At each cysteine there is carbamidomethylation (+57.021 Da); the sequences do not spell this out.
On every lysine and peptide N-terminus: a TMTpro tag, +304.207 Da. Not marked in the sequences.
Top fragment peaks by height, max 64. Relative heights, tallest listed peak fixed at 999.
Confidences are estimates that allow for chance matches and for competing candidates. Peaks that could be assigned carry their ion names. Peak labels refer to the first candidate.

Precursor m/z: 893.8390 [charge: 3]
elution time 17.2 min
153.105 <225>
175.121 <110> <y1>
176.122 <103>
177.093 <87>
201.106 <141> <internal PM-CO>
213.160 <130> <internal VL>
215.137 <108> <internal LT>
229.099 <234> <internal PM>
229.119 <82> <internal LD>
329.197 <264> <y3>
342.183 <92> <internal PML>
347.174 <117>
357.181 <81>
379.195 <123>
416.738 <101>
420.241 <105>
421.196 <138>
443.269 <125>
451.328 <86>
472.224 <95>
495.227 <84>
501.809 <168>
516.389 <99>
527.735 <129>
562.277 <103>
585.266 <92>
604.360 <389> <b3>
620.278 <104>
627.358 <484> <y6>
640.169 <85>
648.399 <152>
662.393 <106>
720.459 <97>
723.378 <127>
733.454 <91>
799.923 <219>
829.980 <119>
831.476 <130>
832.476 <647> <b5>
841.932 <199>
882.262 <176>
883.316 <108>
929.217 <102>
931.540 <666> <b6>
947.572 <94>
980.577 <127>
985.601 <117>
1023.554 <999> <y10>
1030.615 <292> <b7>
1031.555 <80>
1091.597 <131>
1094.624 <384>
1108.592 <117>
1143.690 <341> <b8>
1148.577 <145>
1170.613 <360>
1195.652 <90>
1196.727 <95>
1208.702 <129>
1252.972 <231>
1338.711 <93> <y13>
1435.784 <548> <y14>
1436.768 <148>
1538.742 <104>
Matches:
- ALDLDVVLTPMLAPALDLNAPGR (prob. 99%)
PTMs: only the fixed ones | Precursor error: -1.9 ppm | Matched intensity: 47% | Bonds covered: 11 of 22 | From protein: Fatty-acid amide hydrolase 1 (FAAH, O00519) | Position in protein: 464-486

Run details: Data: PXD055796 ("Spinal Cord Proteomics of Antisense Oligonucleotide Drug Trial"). The sample analysed here came from Homo sapiens. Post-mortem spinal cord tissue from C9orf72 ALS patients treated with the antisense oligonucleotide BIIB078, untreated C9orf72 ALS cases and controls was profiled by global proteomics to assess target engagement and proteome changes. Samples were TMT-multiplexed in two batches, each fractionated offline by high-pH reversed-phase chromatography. The proteins underwent trypsin digestion. Instrument: Orbitrap Astral; fragmentation: HCD.